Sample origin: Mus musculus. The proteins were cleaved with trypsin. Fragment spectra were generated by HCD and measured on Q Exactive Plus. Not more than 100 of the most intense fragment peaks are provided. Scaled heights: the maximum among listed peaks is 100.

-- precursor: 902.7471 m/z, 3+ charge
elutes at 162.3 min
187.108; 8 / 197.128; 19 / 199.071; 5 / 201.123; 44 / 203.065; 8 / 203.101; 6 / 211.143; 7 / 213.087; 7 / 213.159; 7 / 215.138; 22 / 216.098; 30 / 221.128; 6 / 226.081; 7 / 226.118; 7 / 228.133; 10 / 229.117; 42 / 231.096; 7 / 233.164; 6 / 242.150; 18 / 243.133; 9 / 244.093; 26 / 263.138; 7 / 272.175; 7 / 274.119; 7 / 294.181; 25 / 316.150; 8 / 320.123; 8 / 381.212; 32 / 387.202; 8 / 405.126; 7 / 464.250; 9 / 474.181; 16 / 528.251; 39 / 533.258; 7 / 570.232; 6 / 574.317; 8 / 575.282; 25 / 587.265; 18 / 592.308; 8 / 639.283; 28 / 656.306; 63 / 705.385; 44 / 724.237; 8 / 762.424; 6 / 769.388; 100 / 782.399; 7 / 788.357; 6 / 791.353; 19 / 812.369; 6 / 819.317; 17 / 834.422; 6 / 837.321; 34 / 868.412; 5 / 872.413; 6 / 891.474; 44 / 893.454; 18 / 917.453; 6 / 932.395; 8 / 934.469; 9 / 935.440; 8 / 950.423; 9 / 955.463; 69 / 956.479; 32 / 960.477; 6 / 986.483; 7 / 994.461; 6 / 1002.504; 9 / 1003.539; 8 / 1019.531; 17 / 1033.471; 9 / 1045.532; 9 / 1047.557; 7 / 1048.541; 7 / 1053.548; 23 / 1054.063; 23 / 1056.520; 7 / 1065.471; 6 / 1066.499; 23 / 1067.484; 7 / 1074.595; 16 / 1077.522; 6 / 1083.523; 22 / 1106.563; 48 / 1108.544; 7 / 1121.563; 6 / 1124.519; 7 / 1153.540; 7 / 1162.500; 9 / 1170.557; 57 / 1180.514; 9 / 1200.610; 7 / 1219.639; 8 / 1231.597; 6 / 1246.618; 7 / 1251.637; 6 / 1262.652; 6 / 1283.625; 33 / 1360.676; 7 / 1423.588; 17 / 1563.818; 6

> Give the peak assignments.
int LT-H2O 197.128, a2 201.123, int DS 203.065, int TE-CO 203.101, int TE-H2O 213.087, int LT 215.138, int SQ 216.098, int EN-H2O 226.081, b2 229.117, int TE 231.096, int IQ 242.150, int EL 243.133, int EN 244.093, y2 294.181, b3 316.150, int DGF 320.123, y3 381.212, int DSDS 405.126, y4-CH4SO 464.250, int TENE 474.181, y4 528.251, y8-H2O²⁺ 533.258, y5-CH4SO 592.308, y5-NH3 639.283, y5 656.306, y6 769.388, b8-H2O 819.317, b8 837.321, y7-CH4SO 891.474, b9-H2O 932.395, y15²⁺ 935.440, y7 955.463, y8-CH4SO 1019.531, y8-NH3 1066.499, y8 1083.523, y9-CH4SO 1106.563, y9-NH3 1153.540, b11-H2O 1162.500, y9 1170.557, y10-CH4SO 1219.639, y10 1283.625, b13 1423.588

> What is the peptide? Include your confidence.
IDSDSDGFLTENELSQWIQM[+15.9949]SFK
P(correct): 0.99